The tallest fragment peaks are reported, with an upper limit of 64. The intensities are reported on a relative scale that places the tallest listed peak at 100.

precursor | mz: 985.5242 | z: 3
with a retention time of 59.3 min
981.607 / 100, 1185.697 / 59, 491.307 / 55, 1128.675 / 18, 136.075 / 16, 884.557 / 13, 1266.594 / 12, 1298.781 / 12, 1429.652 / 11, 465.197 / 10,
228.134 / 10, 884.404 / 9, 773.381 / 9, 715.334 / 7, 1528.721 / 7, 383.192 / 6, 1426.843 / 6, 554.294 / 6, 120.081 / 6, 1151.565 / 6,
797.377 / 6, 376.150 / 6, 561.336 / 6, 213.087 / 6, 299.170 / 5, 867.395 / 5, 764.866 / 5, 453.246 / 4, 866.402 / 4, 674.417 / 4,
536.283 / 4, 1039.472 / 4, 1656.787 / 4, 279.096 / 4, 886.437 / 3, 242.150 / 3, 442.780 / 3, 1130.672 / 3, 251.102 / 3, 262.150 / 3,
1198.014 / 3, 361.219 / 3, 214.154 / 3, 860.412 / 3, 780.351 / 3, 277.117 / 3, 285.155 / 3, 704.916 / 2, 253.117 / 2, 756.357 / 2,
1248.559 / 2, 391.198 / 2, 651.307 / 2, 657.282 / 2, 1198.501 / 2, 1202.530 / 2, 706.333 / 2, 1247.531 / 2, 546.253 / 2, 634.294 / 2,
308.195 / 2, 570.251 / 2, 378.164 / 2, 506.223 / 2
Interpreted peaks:
  120.081 F immonium
  136.075 Y immonium
  214.154 int QI-CO
  228.134 b(3)
  242.150 int QI
  251.102 int DY-CO
  262.150 y(2)
  279.096 int DY
  285.155 b(4)
  299.170 int QIG
  308.195 int PPL
  361.219 y(3)
  378.164 int DYV
  383.192 int PGID
  391.198 int YVQ
  442.780 y(8)^2
  453.246 b(6)
  491.307 y(9)^2
  506.223 int DYVQ
  536.283 b(7)-H2O
  546.253 int PGIDY
  554.294 b(7)
  561.336 y(5)
  651.307 b(8)-NH3
  674.417 y(6)
  704.916 y(13)-H2O^2
  780.351 b(9)-NH3
  797.377 b(9)
  866.402 b(10)-H2O
  884.404 b(10)
  884.557 y(8)
  981.607 y(9)
  1128.675 y(10)
  1151.565 b(13)
  1185.697 y(11)
  1266.594 b(14)
  1298.781 y(12)
  1426.843 y(13)
  1429.652 b(15)
  1528.721 b(16)
  1656.787 b(17)
Potential peptides:
  GAVGPATNESPGIDYVQIGFPPLLSIVSR, near certain, 99%
Mods: none
Chemical formula: C134H212N34O41
Mass error: -1.4 ppm
Intensity explained: 83%
Source protein: Gem-associated protein 2 (GEMIN2, O14893)

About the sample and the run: Origin (species): Homo sapiens. The technique used to fragment the peptides was HCD.